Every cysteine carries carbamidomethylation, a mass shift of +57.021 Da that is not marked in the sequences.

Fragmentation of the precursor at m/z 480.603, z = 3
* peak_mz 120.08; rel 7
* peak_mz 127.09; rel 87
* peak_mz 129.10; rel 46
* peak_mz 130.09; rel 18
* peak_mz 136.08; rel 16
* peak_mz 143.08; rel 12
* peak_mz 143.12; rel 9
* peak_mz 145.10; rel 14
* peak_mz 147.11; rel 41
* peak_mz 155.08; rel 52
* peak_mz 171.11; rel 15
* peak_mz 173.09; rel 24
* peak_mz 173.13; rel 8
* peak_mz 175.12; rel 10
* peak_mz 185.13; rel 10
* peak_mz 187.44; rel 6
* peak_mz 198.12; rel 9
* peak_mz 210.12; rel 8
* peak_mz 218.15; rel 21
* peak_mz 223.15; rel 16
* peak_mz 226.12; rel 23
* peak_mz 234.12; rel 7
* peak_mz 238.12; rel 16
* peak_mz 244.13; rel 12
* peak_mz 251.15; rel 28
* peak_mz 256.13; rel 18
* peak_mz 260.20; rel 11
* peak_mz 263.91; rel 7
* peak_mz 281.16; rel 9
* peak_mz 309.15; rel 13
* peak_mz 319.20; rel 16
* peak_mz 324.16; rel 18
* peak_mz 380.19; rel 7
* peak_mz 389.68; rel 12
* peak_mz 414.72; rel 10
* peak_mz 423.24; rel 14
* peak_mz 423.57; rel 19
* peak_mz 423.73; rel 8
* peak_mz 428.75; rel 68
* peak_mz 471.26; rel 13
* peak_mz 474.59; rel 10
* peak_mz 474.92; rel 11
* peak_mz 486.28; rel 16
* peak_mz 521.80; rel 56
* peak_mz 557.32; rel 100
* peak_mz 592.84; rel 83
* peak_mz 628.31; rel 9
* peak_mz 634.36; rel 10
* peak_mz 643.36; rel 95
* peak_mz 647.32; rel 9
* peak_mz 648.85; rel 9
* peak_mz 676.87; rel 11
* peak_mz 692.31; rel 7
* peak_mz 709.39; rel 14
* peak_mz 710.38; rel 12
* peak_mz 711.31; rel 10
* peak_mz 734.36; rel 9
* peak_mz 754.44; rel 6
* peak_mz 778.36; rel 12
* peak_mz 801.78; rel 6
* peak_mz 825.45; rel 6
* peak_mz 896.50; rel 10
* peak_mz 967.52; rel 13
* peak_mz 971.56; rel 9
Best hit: GPTAAAATRPQVTAK
Confidence: 0.99
Lower-ranked matches: none in contention
Cleavages seen: 8 of 14 | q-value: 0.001 | Observed mass: 1438.787 Da
Fragment matches:
147.11 y1 +K
218.15 y2 +A
319.20 y3 +T
971.56 y9
486.28 y9(2+)
521.80 y10(2+) +A
557.32 y11(2+) +A
592.84 y12(2+) +A
643.36 y13(2+) +T
155.08 b2 +GP
256.13 b3 +T
129.10 y1-18
130.09 y1-17
634.36 y13-18(2+)
238.12 b3-18
309.15 b4-18
380.19 b5-18
127.09 a2
143.08 int(AA)
145.10 int(TA-28)
173.09 int(TA)
198.12 int(PQ-28)
226.12 int(PQ)
244.13 int(TAA)

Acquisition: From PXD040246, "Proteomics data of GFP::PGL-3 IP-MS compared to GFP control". Sample from Caenorhabditis elegans. The sample: material: embryos; treatment: heat stress (26 °C); extract: GFP-Trap immunoprecipitation. Digestion of the proteins employed trypsin. Acquired on Orbitrap Exploris 480 with HCD.